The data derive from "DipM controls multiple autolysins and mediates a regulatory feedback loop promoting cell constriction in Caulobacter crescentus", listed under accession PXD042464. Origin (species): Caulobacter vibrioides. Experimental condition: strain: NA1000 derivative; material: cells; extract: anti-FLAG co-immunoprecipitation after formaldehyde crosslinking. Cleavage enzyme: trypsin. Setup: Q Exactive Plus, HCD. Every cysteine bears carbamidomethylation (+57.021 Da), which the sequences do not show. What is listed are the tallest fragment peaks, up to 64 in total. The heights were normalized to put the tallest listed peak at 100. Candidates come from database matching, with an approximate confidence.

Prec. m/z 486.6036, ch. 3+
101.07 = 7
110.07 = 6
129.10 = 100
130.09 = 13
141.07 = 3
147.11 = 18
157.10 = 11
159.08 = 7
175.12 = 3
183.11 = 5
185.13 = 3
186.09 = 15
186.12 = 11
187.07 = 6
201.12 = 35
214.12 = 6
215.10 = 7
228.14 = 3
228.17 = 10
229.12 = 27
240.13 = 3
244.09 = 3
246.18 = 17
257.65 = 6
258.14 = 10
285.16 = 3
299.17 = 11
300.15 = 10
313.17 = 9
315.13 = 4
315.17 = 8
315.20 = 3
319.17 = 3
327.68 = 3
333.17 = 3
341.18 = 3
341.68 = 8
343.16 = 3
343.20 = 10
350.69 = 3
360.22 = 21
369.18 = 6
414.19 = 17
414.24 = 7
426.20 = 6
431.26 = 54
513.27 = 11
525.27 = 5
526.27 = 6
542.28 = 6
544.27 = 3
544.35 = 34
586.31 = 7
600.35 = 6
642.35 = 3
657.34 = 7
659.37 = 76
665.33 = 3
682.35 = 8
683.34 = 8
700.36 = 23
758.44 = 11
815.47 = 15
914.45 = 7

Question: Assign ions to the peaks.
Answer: 129.10 (y1-H2O), 659.37 (y6), 431.26 (y4), 201.12 (DL-CO internal), 544.35 (y5), 229.12 (DL internal), 700.36 (b7), 360.22 (y3), 147.11 (y1), 246.18 (y2), 815.47 (y8), 186.09 (AN internal), 130.09 (y1-NH3), 758.44 (y7), 186.12 (NV-CO internal), 157.10 (GV internal), 299.17 (LAN internal), 258.14 (TGV internal), 228.17 (b2), 300.15 (DLA internal), 343.20 (y3-NH3), 313.17 (b6-H2O(2+)), 683.34 (b7-NH3), 341.68 (b7-H2O(2+)), 682.35 (b7-H2O), 315.17 (KAD internal), 101.07 (Imm-Q), 215.10 (VD internal), 914.45 (b9), 159.08 (TG internal), 214.12 (NV internal), 187.07 (AD internal), 525.27 (b5-NH3), 315.13 (ADQ internal), 244.09 (DQ internal), 185.13 (LA internal), 141.07 (TG-H2O internal), 350.69 (b7(2+)), 240.13 (TGV-H2O internal), 285.16 (ANV internal), 642.35 (y6-NH3)

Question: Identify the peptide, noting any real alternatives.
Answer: VKADQTGVDLANVK
Probability correct: 99%
Close rivals: none